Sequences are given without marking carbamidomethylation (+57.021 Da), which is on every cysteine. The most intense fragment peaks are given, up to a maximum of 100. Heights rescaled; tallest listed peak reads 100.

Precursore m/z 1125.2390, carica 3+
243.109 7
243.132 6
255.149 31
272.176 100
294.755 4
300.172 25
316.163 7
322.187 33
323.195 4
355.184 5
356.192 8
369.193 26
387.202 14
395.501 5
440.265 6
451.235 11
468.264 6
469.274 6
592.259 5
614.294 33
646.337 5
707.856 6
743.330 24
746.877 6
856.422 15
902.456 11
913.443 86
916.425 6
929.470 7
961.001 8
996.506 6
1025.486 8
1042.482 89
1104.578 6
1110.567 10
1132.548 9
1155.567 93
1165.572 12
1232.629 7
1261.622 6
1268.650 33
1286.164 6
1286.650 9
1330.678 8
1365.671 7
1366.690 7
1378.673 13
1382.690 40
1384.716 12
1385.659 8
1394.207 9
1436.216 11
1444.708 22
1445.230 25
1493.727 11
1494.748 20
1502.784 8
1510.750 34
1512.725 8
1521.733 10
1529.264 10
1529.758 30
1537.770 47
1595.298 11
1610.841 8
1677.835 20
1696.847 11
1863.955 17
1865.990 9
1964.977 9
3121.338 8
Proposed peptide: WISVTTDEIRETVFSVQNLIEGLEYEFR
How sure: 99%
PTMs: none
Calculated mass: 3372.6878 Da
Share of listed intensity explained: 74%
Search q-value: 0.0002
Observed mass: 3372.695 Da
Assignments:
- 322.19: y(2)
- 451.24: y(3)
- 614.29: y(4)
- 743.33: y(5)
- 856.42: y(6)
- 913.44: y(7)
- 1042.48: y(8)
- 1155.57: y(9)
- 1268.65: y(10)
- 1382.69: y(11)
- 1510.75: y(12)
- 1696.85: y(14)
- 1286.16: y(21) 2+
- 1394.21: y(23) 2+
- 1444.71: y(24) 2+
- 1537.77: y(26) 2+
- 300.17: b(2)
- 387.20: b(3)
- 1330.68: b(11)
- 1677.84: b(14)
- 1863.96: b(16)
- 996.51: b(17) 2+
- 1365.67: y(11)-NH3
- 1493.73: y(12)-NH3
- 746.88: y(12)-H2O 2+
- 1385.66: y(23)-NH3 2+
- 1436.22: y(24)-NH3 2+
- 1529.26: y(26)-NH3 2+
- 369.19: b(3)-H2O
- 468.26: b(4)-H2O
- 707.86: b(12)-NH3 2+
- 272.18: a(2)
- 243.11: int. QN
- 243.13: int. EI
- 356.19: int. QNL
- 469.27: int. QNLI
- 1529.76: y(26)-NH3 2+ iso1

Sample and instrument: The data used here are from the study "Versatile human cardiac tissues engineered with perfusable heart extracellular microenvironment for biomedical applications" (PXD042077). Source organism: Sus scrofa domesticus. Sample details: material: decellularized heart extracellular matrix hydrogel. Cleavage enzyme: trypsin. The spectra come from Q Exactive HF, and fragmentation was by HCD.